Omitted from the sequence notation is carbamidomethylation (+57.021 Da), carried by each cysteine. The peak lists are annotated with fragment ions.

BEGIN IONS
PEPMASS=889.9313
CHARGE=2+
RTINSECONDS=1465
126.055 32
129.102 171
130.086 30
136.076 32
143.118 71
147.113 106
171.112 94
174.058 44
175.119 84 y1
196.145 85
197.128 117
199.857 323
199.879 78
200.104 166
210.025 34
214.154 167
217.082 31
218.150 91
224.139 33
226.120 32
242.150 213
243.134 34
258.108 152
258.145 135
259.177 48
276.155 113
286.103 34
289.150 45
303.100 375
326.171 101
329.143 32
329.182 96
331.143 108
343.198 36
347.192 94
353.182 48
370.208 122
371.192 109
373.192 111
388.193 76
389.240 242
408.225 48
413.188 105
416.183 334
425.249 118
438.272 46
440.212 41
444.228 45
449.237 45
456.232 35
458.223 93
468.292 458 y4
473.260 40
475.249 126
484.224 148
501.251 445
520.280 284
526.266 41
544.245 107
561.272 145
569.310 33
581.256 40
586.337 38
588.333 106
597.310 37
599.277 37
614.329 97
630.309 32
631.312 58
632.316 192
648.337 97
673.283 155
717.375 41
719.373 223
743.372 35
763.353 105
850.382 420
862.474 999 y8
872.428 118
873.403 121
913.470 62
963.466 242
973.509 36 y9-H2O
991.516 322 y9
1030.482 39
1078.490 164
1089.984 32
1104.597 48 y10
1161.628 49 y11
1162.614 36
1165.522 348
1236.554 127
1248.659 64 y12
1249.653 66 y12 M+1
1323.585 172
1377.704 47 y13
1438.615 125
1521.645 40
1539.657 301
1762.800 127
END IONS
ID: GNTEESGIEPPAEPPVR (prob. 0.99)
Monoisotopic mass: 1777.8483 Da | Mass error: -0.1 ppm | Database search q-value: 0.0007 | Observed mass: 1777.848 Da
Probably co-isolated: QLTDSASDISMAGQNSR (2+), giving b2 242.150, b3 343.198, b4 458.223, y5 561.272, y7 763.353, y8 850.382, y9 963.466, y10 1078.490, y11 1165.522, y12 1236.554, y13 1323.585, y14 1438.615

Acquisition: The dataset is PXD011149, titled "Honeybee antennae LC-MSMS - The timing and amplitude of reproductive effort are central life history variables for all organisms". Sample: Apis mellifera. Proteins were subjected to digestion with trypsin. The experiment used Q Exactive as its mass spectrometer.